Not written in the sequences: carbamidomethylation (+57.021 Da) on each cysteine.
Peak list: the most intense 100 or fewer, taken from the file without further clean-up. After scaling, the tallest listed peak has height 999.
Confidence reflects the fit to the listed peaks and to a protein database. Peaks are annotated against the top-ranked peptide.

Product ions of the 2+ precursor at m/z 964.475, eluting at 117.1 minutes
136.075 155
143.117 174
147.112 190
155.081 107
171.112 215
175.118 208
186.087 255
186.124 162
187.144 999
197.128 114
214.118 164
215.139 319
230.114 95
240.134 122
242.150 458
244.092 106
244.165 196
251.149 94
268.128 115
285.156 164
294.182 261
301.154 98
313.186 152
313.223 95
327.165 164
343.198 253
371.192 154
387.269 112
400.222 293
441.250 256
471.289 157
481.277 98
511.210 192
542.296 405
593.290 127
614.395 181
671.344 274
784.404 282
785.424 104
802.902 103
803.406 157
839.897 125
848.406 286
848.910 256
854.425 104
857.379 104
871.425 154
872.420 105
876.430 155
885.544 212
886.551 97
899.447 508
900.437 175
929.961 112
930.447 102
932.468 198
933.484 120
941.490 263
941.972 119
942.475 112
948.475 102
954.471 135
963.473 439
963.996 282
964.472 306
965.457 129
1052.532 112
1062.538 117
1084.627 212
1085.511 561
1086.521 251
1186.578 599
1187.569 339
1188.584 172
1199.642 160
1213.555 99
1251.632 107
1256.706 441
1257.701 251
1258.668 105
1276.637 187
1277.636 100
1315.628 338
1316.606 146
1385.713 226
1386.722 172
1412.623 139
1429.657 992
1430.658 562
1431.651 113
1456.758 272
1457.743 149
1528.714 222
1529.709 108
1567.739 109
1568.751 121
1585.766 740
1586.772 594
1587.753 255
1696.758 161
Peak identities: a2 = 187.144, y11 = 1429.657, y13 = 1585.766, y9 = 1186.578, y13 isotope = 1586.772, y11 isotope = 1430.658, y8 = 1085.511, y7 = 899.447, int(LQ) = 242.150, y4 = 542.296, y10 = 1315.628, b2 = 215.139, precursor²⁺ = 964.472, b4 = 400.222, y14-H2O²⁺ = 848.406, y5 = 671.344, y2 = 294.182, y3 = 441.250, y14-H2O²⁺ isotope = 848.910, int(QG) = 186.087, b3 = 343.198, y8 isotope = 1086.521, y12 = 1528.714, y1 = 147.112, int(VN) = 214.118, int(QGV) = 285.156, int(VN-CO) = 186.124, y14-NH3 = 1696.758, y11-NH3 = 1412.623, y13-NH3 = 1568.751, b2-H2O = 197.128, y11 2nd isotope = 1431.651, y13-H2O = 1567.739, y12 isotope = 1529.709, int(NE) = 244.092, b5-H2O = 481.277
Top hit: TLQGVNETWDLETFFK
Probability: 0.99
Lower-ranked matches: none
Modifications: none; Chemical formula: C89H130N20O28; Matched intensity: 53%; Source protein: Oligoendopeptidase F (BATR1942_14395, A0ABN3ZHZ2); Position in protein: 2-17; Observed mass: 1926.935 Da; Residues whose order the peaks leave open: T1-L2, D10-L11

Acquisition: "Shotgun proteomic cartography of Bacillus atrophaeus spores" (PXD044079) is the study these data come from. Species of origin: Bacillus atrophaeus ATCC 9372. Experimental condition: strain: ATCC 9372; material: spores; extract: SDS-PAGE single band, trypsin digest. The enzyme used for digestion was trypsin. The peptides were measured on Q Exactive HF.